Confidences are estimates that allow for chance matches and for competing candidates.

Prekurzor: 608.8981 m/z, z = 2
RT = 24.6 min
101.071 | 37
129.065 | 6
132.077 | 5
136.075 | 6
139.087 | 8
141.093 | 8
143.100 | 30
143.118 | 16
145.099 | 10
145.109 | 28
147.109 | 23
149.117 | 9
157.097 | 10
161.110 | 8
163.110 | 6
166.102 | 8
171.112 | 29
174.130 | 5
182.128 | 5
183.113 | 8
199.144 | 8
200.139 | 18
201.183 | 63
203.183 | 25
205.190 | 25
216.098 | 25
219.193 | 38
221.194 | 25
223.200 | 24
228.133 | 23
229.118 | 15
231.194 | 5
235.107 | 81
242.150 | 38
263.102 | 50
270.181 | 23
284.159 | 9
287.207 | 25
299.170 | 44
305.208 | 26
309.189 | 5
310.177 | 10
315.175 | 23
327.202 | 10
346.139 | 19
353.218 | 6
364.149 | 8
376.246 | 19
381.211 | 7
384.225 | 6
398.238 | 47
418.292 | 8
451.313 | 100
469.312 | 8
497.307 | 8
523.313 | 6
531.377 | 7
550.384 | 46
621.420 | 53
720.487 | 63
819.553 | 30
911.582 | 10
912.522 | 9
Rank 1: VGLQVVAVK[iTRAQ8plex]
Certainty: confident
Next best: none
Monoisotopic mass: 1215.7858 Da
Mass error: -3.4 ppm
Intensity explained: 36%
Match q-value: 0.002
Protein match: 60 kDa heat shock protein, mitochondrial (hsp60, E7D7N6)
Location: 293-301
Species: Ctenopharyngodon idella
Observed mass: 1215.782 Da
Residues the ladder does not order: V1-G2
Fragment ions:
| m/z | ion |
|---|---|
| 101.071 | imm Q |
| 139.087 | b2-H2O |
| 157.097 | b2 |
| 270.181 | b3 |
| 299.170 | internal GLQ |
| 327.202 | internal QVV |
| 381.211 | b4-NH3 |
| 398.238 | b4 |
| 451.313 | y1 |
| 469.312 | a5 |
| 497.307 | b5 |
| 550.384 | y2 |
| 621.420 | y3 |
| 720.487 | y4 |
| 819.553 | y5 |

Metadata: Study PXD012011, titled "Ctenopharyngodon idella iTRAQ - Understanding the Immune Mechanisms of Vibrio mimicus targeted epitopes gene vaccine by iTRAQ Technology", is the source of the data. The sample originates from Ctenopharyngodon idella. Protein extraction, trypsin digestion, iTRAQ 8-plex labelling (119, 121), strong cation exchange fractionation into 12 fractions, C18 desalting, nano-LC-MS/MS. The protein sample was treated with trypsin for digestion. Instrument of acquisition: Q Exactive.